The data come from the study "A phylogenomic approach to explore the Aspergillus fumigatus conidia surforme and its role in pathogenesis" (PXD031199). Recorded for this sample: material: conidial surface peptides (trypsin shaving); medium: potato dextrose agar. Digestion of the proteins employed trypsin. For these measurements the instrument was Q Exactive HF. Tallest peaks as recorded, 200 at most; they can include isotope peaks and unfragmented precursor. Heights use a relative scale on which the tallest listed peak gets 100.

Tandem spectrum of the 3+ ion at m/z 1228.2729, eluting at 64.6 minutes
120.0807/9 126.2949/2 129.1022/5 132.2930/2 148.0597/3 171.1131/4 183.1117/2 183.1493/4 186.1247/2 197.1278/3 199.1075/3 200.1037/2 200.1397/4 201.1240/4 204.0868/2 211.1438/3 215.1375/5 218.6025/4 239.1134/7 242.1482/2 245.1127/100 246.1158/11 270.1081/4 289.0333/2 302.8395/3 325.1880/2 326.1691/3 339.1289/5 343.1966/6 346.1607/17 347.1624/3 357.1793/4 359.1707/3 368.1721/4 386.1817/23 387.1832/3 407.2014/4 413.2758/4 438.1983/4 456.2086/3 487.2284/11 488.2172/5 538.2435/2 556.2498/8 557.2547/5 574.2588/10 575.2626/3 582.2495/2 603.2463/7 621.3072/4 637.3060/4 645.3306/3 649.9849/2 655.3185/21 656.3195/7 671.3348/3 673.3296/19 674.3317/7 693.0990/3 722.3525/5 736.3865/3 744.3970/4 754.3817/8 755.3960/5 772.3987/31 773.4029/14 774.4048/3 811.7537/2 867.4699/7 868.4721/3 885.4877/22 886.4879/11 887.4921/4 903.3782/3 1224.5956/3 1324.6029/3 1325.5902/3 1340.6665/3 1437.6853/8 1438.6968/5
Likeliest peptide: TFHTSVVLPDGSVFITGGQAHGLPFNEDTAQLTPE
Chance of being right: 0.90
Modifications: none | Molecular formula: C165H248N42O54 | Error: +0.5 ppm | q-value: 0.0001 | Cleavage: one end was not made by the enzyme | Residues the ladder does not order: T1-H3, P9-S12, F14-L32
Peak assignments:
  120.08 imm F
  148.06 y1+
  171.11 GL internal
  183.15 LP-CO internal
  197.13 IT-H2O internal
  199.11 TP internal
  200.10 QA internal
  211.14 LP internal
  215.14 IT internal
  239.11 HT internal
  242.15 QL internal
  245.11 y2+
  246.12 y2+ isotope
  270.11 PDG internal
  325.19 QLT-H2O internal
  326.17 LPD internal
  343.20 QLT internal
  346.16 y3+
  347.16 y3+ isotope
  359.17 PFN internal
  368.17 b3-H2O+
  386.18 b3+
  387.18 b3+ isotope
  456.21 PDGSV internal
  487.23 b4+
  556.25 b5-H2O+
  557.25 b5-H2O+ isotope
  574.26 b5+
  575.26 b5+ isotope
  621.31 b12++
  645.33 a6+
  655.32 b6-H2O+
  656.32 b6-H2O+ isotope
  673.33 b6+
  674.33 b6+ isotope
  754.38 b7-H2O+
  772.40 b7+
  773.40 b7+ isotope
  774.40 b7+ 2nd isotope
  867.47 b8-H2O+
  868.47 b8-H2O+ isotope
  885.49 b8+
  886.49 b8+ isotope
  887.49 b8+ 2nd isotope
  1340.67 b13+